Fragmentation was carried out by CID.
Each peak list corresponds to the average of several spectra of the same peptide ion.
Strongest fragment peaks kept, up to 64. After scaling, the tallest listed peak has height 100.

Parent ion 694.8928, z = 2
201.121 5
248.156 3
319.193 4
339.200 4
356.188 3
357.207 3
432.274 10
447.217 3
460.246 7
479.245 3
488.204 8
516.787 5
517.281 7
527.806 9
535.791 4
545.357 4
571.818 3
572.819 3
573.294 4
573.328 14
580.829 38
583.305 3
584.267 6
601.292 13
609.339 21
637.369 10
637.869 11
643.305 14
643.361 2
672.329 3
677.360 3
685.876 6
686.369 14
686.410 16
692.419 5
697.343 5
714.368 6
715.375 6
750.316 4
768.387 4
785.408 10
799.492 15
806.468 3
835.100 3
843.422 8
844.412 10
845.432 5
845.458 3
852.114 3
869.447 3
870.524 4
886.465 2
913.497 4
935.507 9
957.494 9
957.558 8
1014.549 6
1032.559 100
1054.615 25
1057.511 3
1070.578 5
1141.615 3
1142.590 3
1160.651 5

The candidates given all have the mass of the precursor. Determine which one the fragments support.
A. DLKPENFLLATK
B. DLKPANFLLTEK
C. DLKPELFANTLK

DLKPENFLLATK, listed as A. Matched b and y fragment ions: 21 for A, 7 for B and 9 for C.

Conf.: near certain, 99%
Fragment matches: y2 at 248.156, y3 at 319.193, y4 at 432.274, y5 at 545.357, y6 at 692.419, y7 at 806.468, y8 at 935.507, y9 at 1032.559, y9²⁺ at 516.787, y10 at 1160.651, y10²⁺ at 580.829, y11²⁺ at 637.369, b3 at 357.207, b5 at 583.305, b6 at 697.343, b7 at 844.412, b8 at 957.494, b8²⁺ at 479.245, b9 at 1070.578, b9²⁺ at 535.791, b10 at 1141.615, y9-H2O at 1014.549, y10-H2O²⁺ at 571.818, b3-H2O at 339.200, a2 at 201.121, p-H2O²⁺ at 685.876, p-NH3²⁺ at 686.369, int PENF at 488.204, int PENFL at 601.292, int PENFLL at 714.368, y9²⁺+i at 517.281, y11²⁺+i at 637.869